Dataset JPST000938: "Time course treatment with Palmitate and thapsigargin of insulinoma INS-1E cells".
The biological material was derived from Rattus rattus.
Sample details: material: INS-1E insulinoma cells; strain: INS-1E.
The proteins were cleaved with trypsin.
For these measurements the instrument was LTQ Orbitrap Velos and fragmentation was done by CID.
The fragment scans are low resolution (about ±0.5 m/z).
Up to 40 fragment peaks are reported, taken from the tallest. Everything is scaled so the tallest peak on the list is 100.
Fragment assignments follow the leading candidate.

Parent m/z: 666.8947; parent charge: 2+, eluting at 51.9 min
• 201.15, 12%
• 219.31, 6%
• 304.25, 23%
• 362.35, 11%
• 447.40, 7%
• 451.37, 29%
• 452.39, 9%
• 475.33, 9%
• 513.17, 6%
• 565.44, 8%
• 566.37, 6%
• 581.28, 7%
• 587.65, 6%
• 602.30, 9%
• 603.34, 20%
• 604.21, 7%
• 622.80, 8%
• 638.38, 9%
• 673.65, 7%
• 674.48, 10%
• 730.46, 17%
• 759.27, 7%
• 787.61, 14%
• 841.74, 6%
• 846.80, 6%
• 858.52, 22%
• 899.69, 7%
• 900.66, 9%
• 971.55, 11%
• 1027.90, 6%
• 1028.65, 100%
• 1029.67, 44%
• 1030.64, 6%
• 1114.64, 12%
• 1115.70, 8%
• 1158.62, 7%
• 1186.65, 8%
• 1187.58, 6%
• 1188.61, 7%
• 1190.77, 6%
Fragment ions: 304.25 (y2); 730.46 (y6); 858.52 (y7); 971.55 (y8); 362.35 (b1); 475.33 (b2); 603.34 (b3); 674.48 (b4); 787.61 (b5); 900.66 (b6); 1158.62 (b8); 447.40 (a2); 604.21 (b3 M+1)
Interpretation: (itraq8)-GLQALLEER (99%)
Mass error: +2.5 ppm | Explained intensity: 32% | Bond coverage: 8 of 8 | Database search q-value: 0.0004 | Source protein: Coiled-coil and C2 domain-containing protein 1B (Cc2d1b, Q5FVK6) | Protein positions: 166-174 | Measured neutral mass: 1331.775 Da | Residues the ladder does not order: none